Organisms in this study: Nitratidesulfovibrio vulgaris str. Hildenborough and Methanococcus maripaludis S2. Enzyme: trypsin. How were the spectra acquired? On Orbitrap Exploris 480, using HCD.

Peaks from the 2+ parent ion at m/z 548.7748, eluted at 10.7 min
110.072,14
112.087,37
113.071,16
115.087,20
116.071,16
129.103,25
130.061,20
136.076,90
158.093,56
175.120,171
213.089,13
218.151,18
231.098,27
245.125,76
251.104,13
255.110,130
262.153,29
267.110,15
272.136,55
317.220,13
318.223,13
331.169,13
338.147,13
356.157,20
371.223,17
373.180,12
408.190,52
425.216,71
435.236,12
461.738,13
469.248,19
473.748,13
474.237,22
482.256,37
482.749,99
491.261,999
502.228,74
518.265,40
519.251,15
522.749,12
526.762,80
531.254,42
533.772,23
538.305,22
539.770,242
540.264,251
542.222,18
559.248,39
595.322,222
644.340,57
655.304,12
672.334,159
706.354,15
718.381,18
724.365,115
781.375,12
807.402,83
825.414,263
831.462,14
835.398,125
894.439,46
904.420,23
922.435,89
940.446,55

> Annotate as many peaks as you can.
| m/z | ion |
|---|---|
| 175.120 | y1 |
| 262.153 | y2 |
| 425.216 | y3 |
| 538.305 | y4 |
| 595.322 | y5 |
| 724.365 | y6 |
| 825.414 | y7 |
| 491.261 | y8++ |
| 272.136 | b2 |
| 373.180 | b3 |
| 502.228 | b4 |
| 559.248 | b5 |
| 672.334 | b6 |
| 835.398 | b7 |
| 922.435 | b8 |
| 158.093 | y1-NH3 |
| 245.125 | y2-NH3 |
| 408.190 | y3-NH3 |
| 706.354 | y6-H2O |
| 807.402 | y7-H2O |
| 482.256 | y8-H2O++ |
| 482.749 | y8-NH3++ |
| 255.110 | b2-NH3 |
| 356.157 | b3-NH3 |
| 542.222 | b5-NH3 |
| 655.304 | b6-NH3 |
| 904.420 | b8-H2O |
| 531.254 | a5 |
| 644.340 | a6 |
| 539.770 | parent-H2O++ |
| 540.264 | parent-NH3++ |
| 213.089 | int(TE-H2O) |
| 231.098 | int(TE) |
| 251.104 | int(YS) |
| 112.087 | Imm-R-NH3 |
| 136.076 | Imm-Y |

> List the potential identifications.
DRTEGIYSR
Confidence in the match: almost certain
Alternative assignments: none found
Another precursor seems to contribute: EHIGGGTELGK (2+, m/z 549.29): b2 267.110, y3 317.220, y8 718.381, y9 831.462, b9 894.439